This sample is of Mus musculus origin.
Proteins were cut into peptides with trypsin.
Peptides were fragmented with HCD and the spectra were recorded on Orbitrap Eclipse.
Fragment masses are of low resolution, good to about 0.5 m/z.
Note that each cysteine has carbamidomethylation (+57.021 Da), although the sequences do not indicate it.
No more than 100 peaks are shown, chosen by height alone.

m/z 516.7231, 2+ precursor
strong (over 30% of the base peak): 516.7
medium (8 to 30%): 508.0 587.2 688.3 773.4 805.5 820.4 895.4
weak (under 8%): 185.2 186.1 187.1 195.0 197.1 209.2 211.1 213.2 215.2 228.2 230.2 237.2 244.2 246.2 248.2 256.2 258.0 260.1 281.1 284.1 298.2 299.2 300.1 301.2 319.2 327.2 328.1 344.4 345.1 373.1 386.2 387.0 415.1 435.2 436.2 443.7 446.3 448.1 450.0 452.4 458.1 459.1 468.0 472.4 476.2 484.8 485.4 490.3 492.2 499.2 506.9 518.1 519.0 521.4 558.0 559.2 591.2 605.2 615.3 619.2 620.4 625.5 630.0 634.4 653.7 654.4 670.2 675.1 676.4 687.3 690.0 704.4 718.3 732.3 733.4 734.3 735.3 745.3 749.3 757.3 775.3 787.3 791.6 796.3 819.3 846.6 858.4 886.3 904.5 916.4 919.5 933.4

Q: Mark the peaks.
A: 446.3 y_3, 735.3 y_5, 895.4 y_6, 298.2 b_2, 458.1 b_3, 587.2 b_4, 773.4 b_5, 886.3 b_6, 443.7 b_6²⁺, 718.3 y_5-NH3, 508.0 parent-H2O²⁺, 459.1 b_3+i

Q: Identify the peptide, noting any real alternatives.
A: HCCEWLK 0.95

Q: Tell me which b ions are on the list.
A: b2, b3, b4, b5 and b6.

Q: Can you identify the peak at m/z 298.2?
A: The ion at m/z 298.2 is b_2, corresponding to the first 2 residues (HC), charge 1+.